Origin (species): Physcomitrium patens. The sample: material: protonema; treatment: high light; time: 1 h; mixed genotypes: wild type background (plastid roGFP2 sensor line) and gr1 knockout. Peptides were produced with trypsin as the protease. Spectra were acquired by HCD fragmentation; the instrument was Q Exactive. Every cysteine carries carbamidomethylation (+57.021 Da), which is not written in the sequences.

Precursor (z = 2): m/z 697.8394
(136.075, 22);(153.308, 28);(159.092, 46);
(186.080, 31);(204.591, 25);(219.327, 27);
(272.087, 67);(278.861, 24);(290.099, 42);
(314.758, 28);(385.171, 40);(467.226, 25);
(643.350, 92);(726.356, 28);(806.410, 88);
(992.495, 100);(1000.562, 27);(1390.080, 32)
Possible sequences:
- SDSIWYGADRPK (confidence 90%)
Modifications: none; Monoisotopic mass: 1393.6626 Da; Error: +1.2 ppm; Explained intensity: 64%; Backbone bonds with an ion: 4 of 11; Observed mass: 1393.664 Da; Residues the ladder does not order: S1-S3, G7-K12
Peak identities: 136.075 (immonium Y), 159.092 (immonium W), 272.087 (b3-18), 290.099 (b3), 385.171 (b4-18), 643.350 (y6), 806.410 (y7), 992.495 (y8)